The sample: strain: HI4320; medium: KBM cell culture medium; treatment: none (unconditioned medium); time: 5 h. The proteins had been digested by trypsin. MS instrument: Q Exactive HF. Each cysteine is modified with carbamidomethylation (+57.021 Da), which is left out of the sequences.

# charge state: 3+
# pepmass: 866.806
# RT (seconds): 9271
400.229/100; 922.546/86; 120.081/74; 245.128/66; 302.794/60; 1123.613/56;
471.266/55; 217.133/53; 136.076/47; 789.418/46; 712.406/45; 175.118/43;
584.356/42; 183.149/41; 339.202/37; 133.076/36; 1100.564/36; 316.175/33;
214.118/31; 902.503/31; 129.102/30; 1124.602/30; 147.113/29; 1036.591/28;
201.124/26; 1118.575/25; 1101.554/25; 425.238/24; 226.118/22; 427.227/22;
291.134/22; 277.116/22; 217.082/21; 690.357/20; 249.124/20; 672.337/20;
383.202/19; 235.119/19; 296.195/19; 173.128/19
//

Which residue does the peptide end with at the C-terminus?
Arginine, written R.

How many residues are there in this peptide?
23 amino acid residues.

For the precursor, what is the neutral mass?
The value is 2597.396 Da, the product of (m/z − 1.00728) and 3.

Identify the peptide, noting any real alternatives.
HPVVEQVLSEPFISNPLQLAPQR, almost certain, 99%

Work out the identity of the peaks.
ion	m/z
imm F	120.081
LS-CO internal	173.128
y1	175.118
LS internal	201.124
SE internal	217.082
b4²⁺	217.133
PQ internal	226.118
b2	235.119
PF internal	245.128
PVV internal	296.195
b3-H2O	316.175
PLQ internal	339.202
y3-NH3	383.202
y3	400.229
PVVE internal	425.238
y4	471.266
y5	584.356
b6-H2O	672.337
b6	690.357
y6	712.406
b7	789.418
b8	902.503
y8	922.546
y9	1036.591
b10-H2O	1100.564
b10-NH3	1101.554
b10	1118.575
y10	1123.613
y20-NH3²⁺	1124.602

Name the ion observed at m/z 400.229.
Assignment for m/z 400.229: y3, i.e. the last 3 residues (PQR), charge 1+.

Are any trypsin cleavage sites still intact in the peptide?
No missed cleavages.

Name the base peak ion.
Assignment for m/z 400.229: y3, i.e. the last 3 residues (PQR), charge 1+.